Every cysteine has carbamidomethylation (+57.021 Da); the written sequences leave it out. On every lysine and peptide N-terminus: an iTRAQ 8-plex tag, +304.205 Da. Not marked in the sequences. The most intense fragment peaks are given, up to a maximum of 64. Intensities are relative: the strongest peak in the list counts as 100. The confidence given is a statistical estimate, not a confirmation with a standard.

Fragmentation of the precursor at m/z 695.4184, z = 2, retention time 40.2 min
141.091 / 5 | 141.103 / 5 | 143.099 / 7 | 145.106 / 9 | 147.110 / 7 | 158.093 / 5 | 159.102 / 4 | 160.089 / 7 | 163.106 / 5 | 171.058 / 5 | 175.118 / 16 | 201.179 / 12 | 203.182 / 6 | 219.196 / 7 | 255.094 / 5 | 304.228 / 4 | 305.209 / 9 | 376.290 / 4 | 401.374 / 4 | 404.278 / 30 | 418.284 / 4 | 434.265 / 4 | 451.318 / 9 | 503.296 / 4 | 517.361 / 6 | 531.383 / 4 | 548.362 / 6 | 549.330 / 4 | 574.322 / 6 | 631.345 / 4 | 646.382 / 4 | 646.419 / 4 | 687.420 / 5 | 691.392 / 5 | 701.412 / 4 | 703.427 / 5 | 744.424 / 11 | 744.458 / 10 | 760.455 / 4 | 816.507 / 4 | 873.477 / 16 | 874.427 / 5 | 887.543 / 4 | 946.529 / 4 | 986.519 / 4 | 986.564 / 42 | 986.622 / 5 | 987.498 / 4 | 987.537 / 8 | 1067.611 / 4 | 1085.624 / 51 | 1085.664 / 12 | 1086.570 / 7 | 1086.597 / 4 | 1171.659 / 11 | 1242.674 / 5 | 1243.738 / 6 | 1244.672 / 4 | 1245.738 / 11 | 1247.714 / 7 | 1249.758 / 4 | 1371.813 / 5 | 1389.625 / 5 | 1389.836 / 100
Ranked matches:
1. VLEGLAASGLR: almost certain
Elemental formula: C54[13C]7H108N17[15N]O18 | Precursor mass error: -5.2 ppm | Bonds covered: 7 of 10 | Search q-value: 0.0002 | Source protein: tRNA (guanine(26)-N(2))-dimethyltransferase (Trmt1, Q3TX08) | Residues: 155-165 | Taxon: Mus musculus | Measured neutral mass: 1388.822 Da | Stretches of unproven order: A7-L10
Annotation:
158.09	y1-17
175.12	y1
305.21	whole tag
376.29	a1
404.28	b1
503.30	y5
517.36	b2
574.32	y6
646.42	b3
687.42	y7
703.43	b4
744.42	y8
816.51	b5
873.48	y9
887.54	b6
986.56	y10
1389.84	prec

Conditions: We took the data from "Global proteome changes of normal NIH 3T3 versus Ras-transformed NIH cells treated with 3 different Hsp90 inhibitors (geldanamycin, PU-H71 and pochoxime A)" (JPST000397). Sample from Mus musculus. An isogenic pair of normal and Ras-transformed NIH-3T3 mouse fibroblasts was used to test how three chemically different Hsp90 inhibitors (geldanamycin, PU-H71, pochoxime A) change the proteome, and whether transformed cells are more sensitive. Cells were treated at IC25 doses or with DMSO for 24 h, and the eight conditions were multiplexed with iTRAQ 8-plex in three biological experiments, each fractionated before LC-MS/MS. Conditions of this sample: material: cultured fibroblast cells; time: 24 h treatment; medium: DMEM with 10% fetal bovine serum; mixed in run: normal NIH-3T3 and Ras-transformed NIH-3T3 cells treated with vehicle (DMSO), geldanamycin, PU-H71 or pochoxime A. The proteins underwent trypsin digestion. Mass spectrometer: TripleTOF 5600.